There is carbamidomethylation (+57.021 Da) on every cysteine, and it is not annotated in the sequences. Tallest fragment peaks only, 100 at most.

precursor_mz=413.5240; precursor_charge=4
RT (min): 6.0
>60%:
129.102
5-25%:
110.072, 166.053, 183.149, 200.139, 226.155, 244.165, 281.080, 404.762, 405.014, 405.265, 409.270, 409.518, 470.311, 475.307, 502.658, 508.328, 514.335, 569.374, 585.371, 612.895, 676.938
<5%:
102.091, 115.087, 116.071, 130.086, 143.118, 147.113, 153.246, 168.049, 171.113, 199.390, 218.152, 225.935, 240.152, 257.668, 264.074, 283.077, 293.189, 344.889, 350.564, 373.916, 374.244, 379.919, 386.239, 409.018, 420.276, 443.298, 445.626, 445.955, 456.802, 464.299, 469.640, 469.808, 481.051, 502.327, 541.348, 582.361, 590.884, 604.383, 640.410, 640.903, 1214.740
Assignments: [(147.113, "y1 +K"), (244.165, "y2 +P"), (443.298, "y4 +AK"), (585.371, "y6 +AA"), (293.189, "y6^2+"), (456.802, "y9^2+ +KAK"), (612.895, "y12^2+ +SPK"), (676.938, "y13^2+ +K"), (475.307, "y14^3+ +A"), (508.328, "y15^3+ +V"), (514.335, "b5"), (257.668, "b5^2+"), (469.808, "b9^2+"), (569.374, "b11^2+ +KA"), (379.919, "b11^3+"), (640.410, "b13^2+ +AA"), (502.327, "b15^3+ +KP"), (129.102, "y1-H2O"), (130.086, "y1-NH3"), (226.155, "y2-H2O"), (604.383, "y12-NH3^2+"), (409.018, "parent-H2O^4+"), (409.270, "parent-NH3^4+"), (386.239, "VAKS internal"), (409.518, "parent-NH3^4+ M+1")]
Candidate peptides:
1. KVAKSPKKAKAAAKPK 99%
Mods: none; Molecular formula: C75H139N23O18; Monoisotopic mass: 1650.0668 Da; Bonds covered: 13 of 15; Organism: Homo sapiens; Neutral mass: 1650.067 Da; Residues the ladder does not order: P6-K7, K8-A9

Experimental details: Sample origin: Homo sapiens. Sample conditions: material: ejaculated spermatozoa. Enzyme used for proteolysis: trypsin. Ion dissociation was performed by HCD.